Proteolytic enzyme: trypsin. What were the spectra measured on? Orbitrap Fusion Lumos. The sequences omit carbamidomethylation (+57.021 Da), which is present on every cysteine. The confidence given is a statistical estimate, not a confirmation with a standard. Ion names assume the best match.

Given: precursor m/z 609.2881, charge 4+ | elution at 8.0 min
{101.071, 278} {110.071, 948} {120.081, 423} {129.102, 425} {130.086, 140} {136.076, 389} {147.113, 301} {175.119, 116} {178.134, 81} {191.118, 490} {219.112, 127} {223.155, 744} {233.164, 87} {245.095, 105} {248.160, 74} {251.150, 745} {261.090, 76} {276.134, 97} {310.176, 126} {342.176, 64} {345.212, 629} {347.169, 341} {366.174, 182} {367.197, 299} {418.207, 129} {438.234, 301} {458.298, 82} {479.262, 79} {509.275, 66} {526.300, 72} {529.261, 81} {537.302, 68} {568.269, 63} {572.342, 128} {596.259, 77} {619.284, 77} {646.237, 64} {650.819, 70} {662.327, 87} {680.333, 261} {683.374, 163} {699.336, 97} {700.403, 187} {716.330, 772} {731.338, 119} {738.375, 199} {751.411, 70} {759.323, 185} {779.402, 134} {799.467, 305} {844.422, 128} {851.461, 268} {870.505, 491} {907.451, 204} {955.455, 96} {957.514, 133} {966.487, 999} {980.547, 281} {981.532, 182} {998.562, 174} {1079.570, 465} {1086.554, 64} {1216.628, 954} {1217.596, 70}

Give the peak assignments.
H immonium = 110.071 | Y immonium = 136.076 | y1 = 175.119 | y9++ = 479.262 | a5 = 568.269 | b5 = 596.259 | y6 = 619.284 | y7 = 716.330 | y13++ = 731.338 | b6 = 759.323 | y8 = 844.422 | b8-H2O = 955.455 | y9 = 957.514 | y10 = 1086.554 | y11 = 1217.596

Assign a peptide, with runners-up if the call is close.
ICANHYITPM[Oxidation]MELKPNAGSDR
Chance of being right: 85%
Runners-up: ICANHYITPMM[Oxidation]ELKPNAGSDR 10%
These differ only in where the modification sits.